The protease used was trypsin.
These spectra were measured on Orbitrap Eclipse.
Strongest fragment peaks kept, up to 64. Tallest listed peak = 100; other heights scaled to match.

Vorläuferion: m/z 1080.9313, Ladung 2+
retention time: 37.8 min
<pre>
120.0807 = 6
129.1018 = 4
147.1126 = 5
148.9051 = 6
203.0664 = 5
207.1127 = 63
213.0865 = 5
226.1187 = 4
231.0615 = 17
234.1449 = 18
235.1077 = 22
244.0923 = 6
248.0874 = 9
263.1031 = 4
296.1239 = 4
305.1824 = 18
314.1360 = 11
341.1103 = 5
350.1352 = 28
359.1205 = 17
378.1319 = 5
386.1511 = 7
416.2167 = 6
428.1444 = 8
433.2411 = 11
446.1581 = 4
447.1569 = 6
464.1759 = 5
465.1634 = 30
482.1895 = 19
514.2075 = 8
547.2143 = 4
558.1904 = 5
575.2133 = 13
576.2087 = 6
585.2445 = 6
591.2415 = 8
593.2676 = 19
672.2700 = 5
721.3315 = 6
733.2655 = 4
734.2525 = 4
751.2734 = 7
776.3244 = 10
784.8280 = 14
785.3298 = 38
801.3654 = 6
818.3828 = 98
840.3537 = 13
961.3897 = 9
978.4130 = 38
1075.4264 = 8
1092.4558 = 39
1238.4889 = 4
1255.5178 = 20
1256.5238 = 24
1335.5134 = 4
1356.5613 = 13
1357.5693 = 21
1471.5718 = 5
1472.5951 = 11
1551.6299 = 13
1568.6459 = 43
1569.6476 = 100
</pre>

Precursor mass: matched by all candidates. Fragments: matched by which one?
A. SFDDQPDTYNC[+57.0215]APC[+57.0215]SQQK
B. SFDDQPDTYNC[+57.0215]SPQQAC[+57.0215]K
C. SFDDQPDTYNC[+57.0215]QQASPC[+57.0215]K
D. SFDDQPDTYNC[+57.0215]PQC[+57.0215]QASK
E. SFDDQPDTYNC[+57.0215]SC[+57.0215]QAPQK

Answer: D
Compare the matched b and y ions: 12 for A, 12 for B, 12 for C, 16 for D and 12 for E.

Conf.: near certain, 99%
Ions assigned: 120.0807 F immonium | 129.1018 y1-H2O | 147.1126 y1 | 203.0664 internal DD-CO | 207.1127 a2 | 213.0865 internal PD | 226.1187 internal QP | 231.0615 internal DD | 234.1449 y2 | 235.1077 b2 | 244.0923 internal DQ | 263.1031 internal FD | 296.1239 internal PDT-H2O | 305.1824 y3 | 314.1360 internal PDT | 350.1352 b3 | 359.1205 internal DDQ | 378.1319 internal FDD | 386.1511 internal C[+57.0215]PQ | 416.2167 y4-NH3 | 433.2411 y4 | 465.1634 b4 | 514.2075 internal PQC[+57.0215]Q | 575.2133 b5-H2O | 585.2445 internal PQC[+57.0215]QA | 591.2415 internal PDTYN | 593.2676 y5 | 721.3315 y6 | 751.2734 internal PDTYNC[+57.0215] | 784.8280 y13++ | 818.3828 y7 | 961.3897 y8-NH3 | 978.4130 y8 | 1075.4264 y9-NH3 | 1092.4558 y9 | 1238.4889 y10-NH3 | 1255.5178 y10 | 1256.5238 y10 iso1 | 1356.5613 y11 | 1357.5693 y11 iso1 | 1551.6299 y13-NH3 | 1568.6459 y13